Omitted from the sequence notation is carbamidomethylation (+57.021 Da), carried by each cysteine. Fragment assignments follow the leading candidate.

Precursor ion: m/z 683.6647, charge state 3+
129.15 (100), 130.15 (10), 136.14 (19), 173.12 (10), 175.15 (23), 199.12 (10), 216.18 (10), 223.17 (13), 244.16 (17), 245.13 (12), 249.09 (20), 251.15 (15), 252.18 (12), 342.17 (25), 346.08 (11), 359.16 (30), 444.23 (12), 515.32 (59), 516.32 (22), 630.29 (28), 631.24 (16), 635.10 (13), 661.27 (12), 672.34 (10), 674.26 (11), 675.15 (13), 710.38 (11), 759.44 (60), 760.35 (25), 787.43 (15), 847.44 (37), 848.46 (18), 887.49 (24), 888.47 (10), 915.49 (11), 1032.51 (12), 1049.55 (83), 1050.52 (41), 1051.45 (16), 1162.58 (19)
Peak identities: {"y1": 175.15, "y3": 359.16, "y5": 515.32, "y6": 630.29, "y7": 759.44, "y8": 887.49, "y8^2+": 444.23, "b2": 244.16, "b6": 661.27, "b8": 847.44, "b10": 1049.55, "b11": 1162.58, "b13^2+": 710.38, "y3-NH3": 342.17, "b10-NH3": 1032.51, "b15-H2O^2+": 787.43, "a1": 129.15, "a2": 216.18, "y5 13C": 516.32, "y7 13C": 760.35, "b8 13C": 848.46, "y8 13C": 888.47, "b10 13C": 1050.52}
Interpretation: RSQTSTADSDLKEDGVPSR
Certainty: 0.99
Other contenders: nothing close
Modifications: none | Formula: C81H137N27O35 | Precursor error: -2.3 ppm | Bonds covered: 10 of 18 | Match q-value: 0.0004 | From protein: MAP/microtubule affinity-regulating kinase 3 (Mark3, Q8VHF0) | Residues: 435-453 | Protein's organism: Rattus norvegicus | Observed mass: 2047.972 Da | Stretches of unproven order: R1-S2, Q3-T6, A7-D8, S9-D10, G15-V16, P17-S18

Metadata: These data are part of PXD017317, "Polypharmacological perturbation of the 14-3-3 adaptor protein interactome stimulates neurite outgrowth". Derived from Rattus norvegicus. Recorded for this sample: material: cortical neuron lysate; time: 7 days in vitro; extract: GST-14-3-3 epsilon pull-down. Proteolytic enzyme: trypsin. What were the spectra measured on? Orbitrap Fusion. Fragment tolerance: 0.5 m/z.